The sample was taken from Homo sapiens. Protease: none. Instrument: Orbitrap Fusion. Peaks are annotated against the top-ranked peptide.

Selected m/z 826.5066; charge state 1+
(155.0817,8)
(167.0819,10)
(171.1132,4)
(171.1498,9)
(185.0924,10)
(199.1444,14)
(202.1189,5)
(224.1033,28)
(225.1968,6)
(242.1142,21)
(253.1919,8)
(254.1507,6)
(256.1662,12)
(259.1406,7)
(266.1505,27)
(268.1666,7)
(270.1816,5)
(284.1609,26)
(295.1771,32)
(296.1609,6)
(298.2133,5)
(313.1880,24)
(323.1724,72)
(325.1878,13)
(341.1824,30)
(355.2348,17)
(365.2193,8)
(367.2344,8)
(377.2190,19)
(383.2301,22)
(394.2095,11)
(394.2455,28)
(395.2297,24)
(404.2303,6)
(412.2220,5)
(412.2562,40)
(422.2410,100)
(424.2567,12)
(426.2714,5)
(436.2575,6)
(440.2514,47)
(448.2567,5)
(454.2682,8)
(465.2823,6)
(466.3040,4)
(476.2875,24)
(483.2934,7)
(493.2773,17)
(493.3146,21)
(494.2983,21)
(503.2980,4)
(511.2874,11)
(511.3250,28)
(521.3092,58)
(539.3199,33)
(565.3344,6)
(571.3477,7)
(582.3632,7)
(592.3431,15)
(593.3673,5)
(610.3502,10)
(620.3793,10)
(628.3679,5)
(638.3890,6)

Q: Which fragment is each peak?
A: 571.3477 (y6) | 628.3679 (y7 +G) | 199.1444 (b2 +VV) | 256.1662 (b3 +G) | 440.2514 (b5 +PS) | 539.3199 (b6 +V) | 638.3890 (b7 +V) | 171.1132 (y2-18) | 270.1816 (y3-18) | 422.2410 (b5-18) | 521.3092 (b6-18) | 620.3793 (b7-18) | 171.1498 (a2) | 412.2562 (a5) | 511.3250 (a6) | 224.1033 (int. GPS-18) | 242.1142 (int. GPS) | 254.1507 (int. VGP) | 266.1505 (int. PSV-18) | 284.1609 (int. PSV) | 341.1824 (int. VGPS) | 383.2301 (int. PSVV) | 454.2682 (int. PSVVA)

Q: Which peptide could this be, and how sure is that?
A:
#1 VVGPSVVAV (95%)

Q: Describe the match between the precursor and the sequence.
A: The error is +4.0 ppm, given a calculated m/z of 826.5033.

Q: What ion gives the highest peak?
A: The ion observed at m/z 422.2410 is b5-18. It represents the first 5 residues (VVGPS), charge 1+ after loss of water.

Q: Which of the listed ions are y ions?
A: y6 and y7.

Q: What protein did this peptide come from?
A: Alpha-2-HS-glycoprotein (AHSG, P12763, Bos taurus), residues 292 to 300.